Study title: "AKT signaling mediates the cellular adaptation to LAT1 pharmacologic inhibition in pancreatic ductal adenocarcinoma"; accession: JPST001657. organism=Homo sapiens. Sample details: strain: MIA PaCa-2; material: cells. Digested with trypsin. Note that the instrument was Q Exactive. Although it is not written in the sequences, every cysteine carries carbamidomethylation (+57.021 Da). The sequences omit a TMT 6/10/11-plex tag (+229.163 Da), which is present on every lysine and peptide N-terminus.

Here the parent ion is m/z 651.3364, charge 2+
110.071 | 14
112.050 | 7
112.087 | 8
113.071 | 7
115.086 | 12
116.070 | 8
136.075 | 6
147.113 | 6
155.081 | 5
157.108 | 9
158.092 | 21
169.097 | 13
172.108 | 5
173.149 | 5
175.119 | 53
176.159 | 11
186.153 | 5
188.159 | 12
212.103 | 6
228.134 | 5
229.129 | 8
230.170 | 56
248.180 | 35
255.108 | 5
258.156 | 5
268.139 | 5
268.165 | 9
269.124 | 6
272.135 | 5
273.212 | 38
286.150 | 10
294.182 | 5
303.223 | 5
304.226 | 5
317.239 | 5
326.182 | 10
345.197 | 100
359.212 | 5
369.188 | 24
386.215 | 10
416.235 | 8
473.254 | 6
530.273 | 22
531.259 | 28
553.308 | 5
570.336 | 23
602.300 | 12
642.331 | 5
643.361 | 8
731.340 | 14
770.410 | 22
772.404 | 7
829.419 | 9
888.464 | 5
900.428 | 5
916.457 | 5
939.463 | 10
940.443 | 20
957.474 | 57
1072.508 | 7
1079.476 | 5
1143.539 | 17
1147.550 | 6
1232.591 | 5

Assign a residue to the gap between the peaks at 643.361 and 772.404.
The peaks are 129.043 apart, matching glutamate (E) with residue mass 129.043.

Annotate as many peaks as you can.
{"175.119": "y1 +R", "386.215": "y4 +PGG", "957.474": "y10", "345.197": "b1 +N[Deamidated]", "473.254": "b2 +Q", "530.273": "b3 +G", "643.361": "b4 +I", "772.404": "b5 +E", "829.419": "b6 +G", "916.457": "b7 +S", "157.108": "y1-H2O", "158.092": "y1-NH3", "272.135": "y3-NH3", "369.188": "y4-NH3", "939.463": "y10-H2O", "940.443": "y10-NH3", "888.464": "a7", "642.331": "parent-H2O++", "155.081": "int PG", "212.103": "int PGG", "112.087": "imm R-NH3", "230.170": "cleaved tag"}

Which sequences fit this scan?
- N[Deamidated]QGIEGSPGGR (near certain)

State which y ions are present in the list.
y1, y4 and y10.

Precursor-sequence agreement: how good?
The theoretical m/z is 651.3360, which gives an error of +0.6 ppm.